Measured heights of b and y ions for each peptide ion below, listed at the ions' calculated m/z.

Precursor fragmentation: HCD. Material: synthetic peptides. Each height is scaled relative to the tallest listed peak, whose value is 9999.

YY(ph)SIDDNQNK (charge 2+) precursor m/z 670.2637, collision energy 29
147.113 : 500 y(1);
261.156 : 1200 y(2);
389.214 : 300 y(3);
407.100 : 7299 b(2);
494.132 : 3401 b(3);
503.257 : 1600 y(4);
607.216 : 700 b(4);
618.284 : 1899 y(5);
722.243 : 800 b(5);
733.311 : 5000 y(6);
837.270 : 500 b(6);
846.395 : 1899 y(7);
933.427 : 9999 y(8);
951.313 : 200 b(7);
1079.372 : 300 b(8);
1176.457 : 2900 y(9)

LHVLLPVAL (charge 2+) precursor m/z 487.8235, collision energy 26
132.102 : 4799 y(1);
203.139 : 7201 y(2);
251.150 : 500 b(2);
337.223 : 6699 b(6)++;
350.219 : 1100 b(3);
386.758 : 1200 b(7)++;
399.260 : 1300 y(4);
422.276 : 800 b(8)++;
463.303 : 2300 b(4);
576.387 : 9999 b(5);
673.440 : 1000 b(6);
772.508 : 7499 b(7);
843.545 : 3601 b(8)

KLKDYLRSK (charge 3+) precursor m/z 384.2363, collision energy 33
147.113 : 445 y(1);
234.145 : 333 y(2);
242.186 : 778 b(2);
252.169 : 445 y(4)++;
333.700 : 1111 y(5)++;
390.246 : 1556 y(3);
391.214 : 778 y(6)++;
455.261 : 3000 y(7)++;
485.308 : 667 b(4);
502.798 : 222 b(8)++;
503.330 : 2555 y(4);
511.803 : 1778 y(8)++;
648.372 : 333 b(5);
666.393 : 4221 y(5);
781.420 : 9999 y(6);
909.515 : 889 y(7)

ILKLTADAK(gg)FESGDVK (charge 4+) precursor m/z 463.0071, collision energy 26
147.113 : 2900 y(1);
227.175 : 1999 b(2);
246.181 : 9999 y(2);
253.134 : 400 y(5)++;
285.205 : 500 b(5)++;
320.723 : 500 b(6)++;
355.270 : 700 b(3);
356.885 : 500 b(9)+++;
378.237 : 1000 b(7)++;
391.190 : 800 y(7)++;
405.908 : 600 b(10)+++;
413.755 : 600 b(8)++;
418.230 : 2700 y(4);
448.922 : 400 b(11)+++;
505.262 : 9101 y(5);
512.259 : 1700 y(8)++;
534.824 : 1100 b(9)++;
535.282 : 600 b(14)+++;
541.618 : 4899 y(14)+++;
547.777 : 2300 y(9)++;
569.402 : 1100 b(5);
579.312 : 7001 y(15)+++;
605.291 : 2099 y(10)++;
634.304 : 6098 y(6);
640.439 : 900 b(6);
640.810 : 1700 y(11)++;
691.333 : 1899 y(12)++;
747.875 : 3798 y(13)++;
755.466 : 1200 b(7);
781.373 : 7499 y(7);
826.503 : 500 b(8)

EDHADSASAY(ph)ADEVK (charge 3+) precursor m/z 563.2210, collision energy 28
147.113 : 1999 y(1);
245.077 : 500 b(2);
246.181 : 2600 y(2);
375.224 : 700 y(3);
382.136 : 400 b(3);
438.181 : 3701 y(7)++;
453.173 : 400 b(4);
481.697 : 4099 y(8)++;
490.251 : 2099 y(4);
561.288 : 4799 y(5);
568.200 : 1000 b(5);
655.232 : 2800 b(6);
722.293 : 900 y(13)++;
726.269 : 3401 b(7);
804.318 : 9999 y(6);
813.301 : 1600 b(8);
875.355 : 4299 y(7);
884.338 : 900 b(9);
962.387 : 3300 y(8)

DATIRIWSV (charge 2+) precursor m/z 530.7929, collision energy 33
118.086 : 4499 y(1);
187.071 : 4699 b(2);
205.118 : 8998 y(2);
288.119 : 1999 b(3);
391.198 : 600 y(3);
401.203 : 100 b(4);
428.737 : 300 b(7)++;
472.253 : 500 b(8)++;
504.282 : 100 y(4);
557.304 : 4299 b(5);
660.383 : 5497 y(5);
670.388 : 5097 b(6);
773.467 : 6498 y(6);
856.468 : 5097 b(7);
874.515 : 9999 y(7);
943.500 : 2600 b(8);
945.552 : 200 y(8)